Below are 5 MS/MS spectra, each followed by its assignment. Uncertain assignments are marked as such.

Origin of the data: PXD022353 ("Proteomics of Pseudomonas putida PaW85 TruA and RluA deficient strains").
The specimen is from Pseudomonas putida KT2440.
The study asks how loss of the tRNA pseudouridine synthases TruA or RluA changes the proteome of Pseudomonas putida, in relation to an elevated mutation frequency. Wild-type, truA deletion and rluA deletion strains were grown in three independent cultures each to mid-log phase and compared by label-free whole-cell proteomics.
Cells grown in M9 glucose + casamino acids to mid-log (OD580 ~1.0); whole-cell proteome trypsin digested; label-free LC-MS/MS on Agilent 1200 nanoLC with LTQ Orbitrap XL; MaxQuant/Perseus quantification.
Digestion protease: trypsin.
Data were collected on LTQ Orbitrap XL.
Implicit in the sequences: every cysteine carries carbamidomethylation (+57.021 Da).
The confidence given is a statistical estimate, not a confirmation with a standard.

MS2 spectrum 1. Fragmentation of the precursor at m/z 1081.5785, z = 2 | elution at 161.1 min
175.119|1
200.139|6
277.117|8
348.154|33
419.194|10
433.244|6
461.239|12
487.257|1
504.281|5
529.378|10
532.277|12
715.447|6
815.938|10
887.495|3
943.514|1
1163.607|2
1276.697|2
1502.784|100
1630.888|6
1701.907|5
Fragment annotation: 175.12: y1 | 529.38: y4 | 715.45: y6 | 887.50: y8 | 1163.61: y10 | 1276.70: y11 | 1502.78: y13 | 1630.89: y14 | 815.94: y14++ | 1701.91: y15 | 943.51: y17++ | 277.12: b2 | 348.15: b3 | 461.24: b4 | 532.28: b5 | 433.24: a4 | 504.28: a5 | 200.14: AK internal | 487.26: PELF internal
Possible peptides: {"FEALAKPELFEGDADLKIR": "99%"}

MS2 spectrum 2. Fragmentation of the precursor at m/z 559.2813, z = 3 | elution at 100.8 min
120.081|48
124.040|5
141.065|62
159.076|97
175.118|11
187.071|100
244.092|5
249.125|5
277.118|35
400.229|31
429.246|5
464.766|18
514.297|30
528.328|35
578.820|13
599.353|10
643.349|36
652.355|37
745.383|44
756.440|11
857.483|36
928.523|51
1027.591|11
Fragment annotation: 175.12: y1 | 400.23: y3 | 528.33: y4 | 643.35: y5 | 756.44: y6 | 857.48: y7 | 429.25: y7++ | 928.52: y8 | 464.77: y8++ | 1027.59: y9 | 514.30: y9++ | 578.82: y10++ | 652.36: y11++ | 745.38: y13++ | 187.07: b2 | 244.09: b3 | 159.08: a2 | 249.13: EF-CO internal | 277.12: EF internal | 120.08: imm(F)
Possible peptides: {"GEGEFEVATIDKPQR": "50%", "GEGEFEVATLDKPQR": "50%"}
The I/L forms fit the peaks equally well.

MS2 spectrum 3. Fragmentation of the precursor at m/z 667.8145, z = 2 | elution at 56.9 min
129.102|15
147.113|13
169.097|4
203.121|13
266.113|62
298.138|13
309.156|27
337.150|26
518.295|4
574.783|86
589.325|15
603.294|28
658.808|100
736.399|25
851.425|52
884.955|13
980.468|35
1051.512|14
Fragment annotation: 147.11: y1 | 518.30: y4 | 589.33: y5 | 736.40: y6 | 851.43: y7 | 980.47: y8 | 1051.51: y9 | 574.78: y10++ | 603.29: y11++ | 129.10: y1-H2O | 266.11: b3-H2O | 337.15: b4-H2O | 658.81: precursor-H2O++ | 169.10: PA internal | 298.14: PAE internal
Possible peptides: {"EGPAEDFANKEK": "99%"}

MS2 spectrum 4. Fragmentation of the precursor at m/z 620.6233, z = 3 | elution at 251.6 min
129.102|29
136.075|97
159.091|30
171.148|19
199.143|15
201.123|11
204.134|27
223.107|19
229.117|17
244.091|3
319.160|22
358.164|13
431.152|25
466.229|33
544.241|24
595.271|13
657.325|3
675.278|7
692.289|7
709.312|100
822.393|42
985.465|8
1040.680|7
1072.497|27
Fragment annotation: 204.13: y2 | 319.16: y3 | 466.23: y4 | 595.27: y5 | 709.31: y6 | 822.39: y7 | 985.47: y8 | 1072.50: y9 | 229.12: b2 | 358.16: b3 | 544.24: b4 | 657.33: b5 | 129.10: y1-H2O | 692.29: y6-NH3 | 201.12: a2 | 244.09: NE internal | 431.15: DEW internal | 136.08: imm(Y) | 159.09: imm(W)
Possible peptides: {"IDEWLMSYLNEFDGK": "99%"}

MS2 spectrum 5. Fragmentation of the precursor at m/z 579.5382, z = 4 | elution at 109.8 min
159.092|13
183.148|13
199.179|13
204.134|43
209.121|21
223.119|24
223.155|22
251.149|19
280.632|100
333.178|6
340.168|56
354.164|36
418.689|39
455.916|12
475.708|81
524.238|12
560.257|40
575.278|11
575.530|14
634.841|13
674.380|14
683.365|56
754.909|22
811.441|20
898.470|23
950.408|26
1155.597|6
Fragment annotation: 204.13: y2 | 333.18: y3 | 674.38: y6 | 811.44: y7 | 898.47: y8 | 1155.60: y10 | 634.84: y11++ | 683.37: y12++ | 455.92: y12+++ | 251.15: b2 | 223.12: b4++ | 560.26: b5 | 280.63: b5++ | 354.16: b6++ | 418.69: b7++ | 950.41: b8 | 475.71: b8++ | 524.24: b9++ | 223.16: a2 | 575.28: precursor-NH3++++ | 159.09: imm(W) | 575.53: precursor-NH3++++ M+1
Possible peptides: {"HIGHDFENPLAWSHNKVEGK": "99%"}